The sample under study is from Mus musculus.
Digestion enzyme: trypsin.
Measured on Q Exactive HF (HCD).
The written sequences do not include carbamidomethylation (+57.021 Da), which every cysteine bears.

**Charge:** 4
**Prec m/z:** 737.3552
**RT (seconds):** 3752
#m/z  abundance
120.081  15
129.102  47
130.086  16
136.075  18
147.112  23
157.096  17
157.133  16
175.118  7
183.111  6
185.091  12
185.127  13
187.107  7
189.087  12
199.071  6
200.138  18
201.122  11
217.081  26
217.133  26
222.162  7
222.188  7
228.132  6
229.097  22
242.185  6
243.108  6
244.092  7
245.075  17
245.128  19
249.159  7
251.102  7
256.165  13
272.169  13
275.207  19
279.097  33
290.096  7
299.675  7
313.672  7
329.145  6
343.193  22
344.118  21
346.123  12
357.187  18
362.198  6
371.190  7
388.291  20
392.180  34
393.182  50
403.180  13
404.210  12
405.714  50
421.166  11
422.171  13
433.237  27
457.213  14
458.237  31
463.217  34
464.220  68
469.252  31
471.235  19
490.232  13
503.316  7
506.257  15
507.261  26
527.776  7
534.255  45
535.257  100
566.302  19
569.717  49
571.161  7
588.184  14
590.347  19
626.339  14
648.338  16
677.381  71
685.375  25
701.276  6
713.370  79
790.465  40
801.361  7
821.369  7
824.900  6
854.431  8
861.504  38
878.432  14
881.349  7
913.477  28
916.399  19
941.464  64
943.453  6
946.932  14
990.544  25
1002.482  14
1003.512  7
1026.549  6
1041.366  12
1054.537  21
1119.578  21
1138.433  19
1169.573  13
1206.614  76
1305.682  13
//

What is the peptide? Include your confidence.
SPQRPFPMIDENNDVSEEALSSDIKK
How sure: 99%

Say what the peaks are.
y1 = 147.112, y2 = 275.207, y3 = 388.291, y4 = 503.316, y5 = 590.347, y6 = 677.381, y7 = 790.465, y8 = 861.504, y9 = 990.544, y10 = 1119.578, y11 = 1206.614, y12 = 1305.682, y15^2 = 824.900, y17^2 = 946.932, b2 = 185.091, b4 = 469.252, b5 = 566.302, b6 = 713.370, b6^2 = 357.187, b7^2 = 405.714, b8 = 941.464, b8^2 = 471.235, b9 = 1054.537, b9^2 = 527.776, b10 = 1169.573, b14^2 = 821.369, y1-H2O = 129.102, y1-NH3 = 130.086, a2 = 157.096, a6 = 685.375, a9 = 1026.549, internal SSD = 290.096, internal NDV = 329.145, internal NND = 344.118, internal SEE = 346.123, internal LSSD = 403.180, internal PMID = 457.213, internal PQRPF = 626.339, F immonium = 120.081

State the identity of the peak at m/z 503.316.
m/z 503.316 is assigned as y4, that is, the last 4 residues (DIKK), charge 1+.

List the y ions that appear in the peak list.
y1, y2, y3, y4, y5, y6, y7, y8, y9, y10, y11, y12, y15 and y17.